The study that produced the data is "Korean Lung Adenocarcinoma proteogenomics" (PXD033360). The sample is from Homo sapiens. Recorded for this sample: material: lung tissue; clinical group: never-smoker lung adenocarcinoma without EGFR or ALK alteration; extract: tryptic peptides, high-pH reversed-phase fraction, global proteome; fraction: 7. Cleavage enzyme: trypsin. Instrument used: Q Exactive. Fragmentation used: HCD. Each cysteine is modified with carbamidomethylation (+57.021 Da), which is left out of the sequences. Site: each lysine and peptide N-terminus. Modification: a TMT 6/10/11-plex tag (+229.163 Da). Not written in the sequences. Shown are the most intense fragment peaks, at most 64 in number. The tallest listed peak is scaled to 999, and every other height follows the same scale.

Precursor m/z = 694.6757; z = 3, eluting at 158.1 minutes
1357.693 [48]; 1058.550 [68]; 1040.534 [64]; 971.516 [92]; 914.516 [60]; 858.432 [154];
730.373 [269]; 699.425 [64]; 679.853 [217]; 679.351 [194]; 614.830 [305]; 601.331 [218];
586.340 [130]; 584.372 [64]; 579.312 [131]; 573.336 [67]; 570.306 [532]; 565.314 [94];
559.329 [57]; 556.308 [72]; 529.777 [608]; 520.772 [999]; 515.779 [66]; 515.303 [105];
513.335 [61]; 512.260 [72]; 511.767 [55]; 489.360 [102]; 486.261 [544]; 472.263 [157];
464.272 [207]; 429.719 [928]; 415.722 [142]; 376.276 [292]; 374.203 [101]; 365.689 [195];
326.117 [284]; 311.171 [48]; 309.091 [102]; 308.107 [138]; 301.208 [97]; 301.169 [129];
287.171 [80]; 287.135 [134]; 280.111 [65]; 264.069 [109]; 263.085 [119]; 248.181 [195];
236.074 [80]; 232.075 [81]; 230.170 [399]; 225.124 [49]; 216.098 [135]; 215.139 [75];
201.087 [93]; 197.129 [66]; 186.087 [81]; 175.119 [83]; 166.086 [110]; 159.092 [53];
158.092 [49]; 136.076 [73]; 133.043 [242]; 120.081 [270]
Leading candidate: AYHEQLSVAEITNACF (very strong, 99%)
Modifications: only the fixed ones | Formula: C89[13C]4H141N22[15N]O29S | Theoretical neutral mass: 2081.0091 Da | Precursor mass error: -1.8 ppm | Share of listed intensity explained: 76% | Backbone bonds with an ion: 12 of 15 | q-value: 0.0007 | Observed mass: 2081.005 Da | Peptide ends: one end was not made by the enzyme | Residues whose order the peaks leave open: I11-A14
Interpreted peaks:
| m/z | ion |
|---|---|
| 120.081 | imm F |
| 133.043 | imm C(cam) |
| 136.076 | imm Y |
| 158.092 | int NA-CO |
| 166.086 | y(1) |
| 186.087 | int NA |
| 197.129 | int IT-H2O |
| 201.087 | int AE |
| 215.139 | int IT |
| 216.098 | int TN |
| 230.170 | whole tag |
| 232.075 | int AC |
| 287.135 | int TNA |
| 301.169 | b(3)(2+) |
| 301.208 | b(1) |
| 308.107 | y(2)-H2O |
| 326.117 | y(2) |
| 365.689 | b(4)(2+) |
| 429.719 | b(5)(2+) |
| 464.272 | b(2) |
| 486.261 | b(6)(2+) |
| 520.772 | b(7)-H2O(2+) |
| 529.777 | b(7)(2+) |
| 570.306 | b(8)-H2O(2+) |
| 573.336 | a(3) |
| 579.312 | b(8)(2+) |
| 601.331 | b(3) |
| 614.830 | b(9)(2+) |
| 679.351 | b(10)(2+) |
| 679.853 | b(10)(2+)+i |
| 730.373 | b(4) |
| 858.432 | b(5) |
| 971.516 | b(6) |
| 1040.534 | b(7)-H2O |
| 1058.550 | b(7) |
| 1357.693 | b(10) |